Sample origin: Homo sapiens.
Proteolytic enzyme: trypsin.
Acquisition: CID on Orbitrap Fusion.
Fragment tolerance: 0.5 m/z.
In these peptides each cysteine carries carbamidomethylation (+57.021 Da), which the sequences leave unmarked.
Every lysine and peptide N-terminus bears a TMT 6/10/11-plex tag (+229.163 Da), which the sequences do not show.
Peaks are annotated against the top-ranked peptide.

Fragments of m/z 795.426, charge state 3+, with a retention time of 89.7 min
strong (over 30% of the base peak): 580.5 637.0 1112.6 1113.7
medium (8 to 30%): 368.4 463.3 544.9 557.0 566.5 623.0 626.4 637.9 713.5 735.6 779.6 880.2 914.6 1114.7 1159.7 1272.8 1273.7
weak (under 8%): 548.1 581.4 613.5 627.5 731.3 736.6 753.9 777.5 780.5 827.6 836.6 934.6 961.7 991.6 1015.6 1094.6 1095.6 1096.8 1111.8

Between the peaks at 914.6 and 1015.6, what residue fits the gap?
Difference 101.0, in line with threonine (T) (residue mass 101.0).

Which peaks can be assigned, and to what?
b4^2: 368.4
y2: 463.3
b8^2: 544.9
y8^2: 557.0
b9^2: 580.5
y9^2: 613.5
y3: 626.4
y3 13C: 627.5
b10^2: 637.0
y4: 713.5
b13^2: 779.6
y5: 827.6
b14^2: 836.6
b15^2: 880.2
y6: 914.6
b6: 934.6
b16^2: 961.7
b7: 991.6
y7: 1015.6
y8-18: 1094.6
y8-17: 1095.6
y8: 1112.6
y8 13C: 1113.7
b9: 1159.7
b10: 1272.8
b10 13C: 1273.7

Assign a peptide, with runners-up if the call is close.
RFSDQAGPAIPTSNSYSK
Conf.: near certain, 99%
Other candidates: none found

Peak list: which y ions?
y2, y3, y4, y5, y6, y7, y8 and y9.

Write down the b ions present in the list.
b4, b6, b7, b8, b9, b10, b13, b14, b15 and b16.

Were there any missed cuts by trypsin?
Missed cleavage count: 1; located after R1.